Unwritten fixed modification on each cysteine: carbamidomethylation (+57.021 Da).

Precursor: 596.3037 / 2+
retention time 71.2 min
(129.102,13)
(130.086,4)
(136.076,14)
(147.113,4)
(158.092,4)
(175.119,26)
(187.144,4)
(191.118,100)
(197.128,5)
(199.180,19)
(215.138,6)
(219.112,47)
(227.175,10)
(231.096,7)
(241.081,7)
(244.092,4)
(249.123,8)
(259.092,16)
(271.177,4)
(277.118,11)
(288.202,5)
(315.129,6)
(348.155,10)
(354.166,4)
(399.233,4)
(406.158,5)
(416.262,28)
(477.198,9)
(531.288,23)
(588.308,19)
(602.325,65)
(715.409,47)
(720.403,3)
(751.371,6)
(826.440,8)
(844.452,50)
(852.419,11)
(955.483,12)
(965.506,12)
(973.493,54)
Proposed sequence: AFEEIADQIR 99%
PTMs: none; Molecular formula: C52H82N14O18; Calculated mass: 1190.5932 Da; Matched intensity: 80%; Cleavages seen: 8 of 9; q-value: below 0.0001; Species: Cupriavidus metallidurans; Stretches of unproven order: A1-F2
Assigned peaks: {"a2": 191.118, "y5": 602.325, "y8": 973.493, "y7": 844.452, "y6": 715.409, "b2": 219.112, "y3": 416.262, "y1": 175.119, "y4": 531.288, "internal EE": 259.092, "y8-H2O": 955.483, "internal FE": 277.118, "b3": 348.155, "b4": 477.198, "internal FE-CO": 249.123, "y7-H2O": 826.440, "internal EE-CO": 231.096, "internal EE-H2O": 241.081, "internal ADQ": 315.129, "y2": 288.202, "internal FEE": 406.158, "y3-NH3": 399.233, "internal DQ": 244.092, "y2-NH3": 271.177, "y1-NH3": 158.092}
Probable second peptide in the scan: LIITYPASTGR, charge 2, m/z 596.34; its peaks: b2 227.175, y6 588.308, y7 751.371, y8 852.419, y9 965.506

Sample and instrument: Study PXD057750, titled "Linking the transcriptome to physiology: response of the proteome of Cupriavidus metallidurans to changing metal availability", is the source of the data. The sample was sourced from Cupriavidus metallidurans CH34. Conditions of this sample: medium: Tris-buffered mineral salt medium with sodium gluconate. Proteolysis was carried out with trypsin. Fragment spectra were generated by HCD and measured on Orbitrap Exploris 480.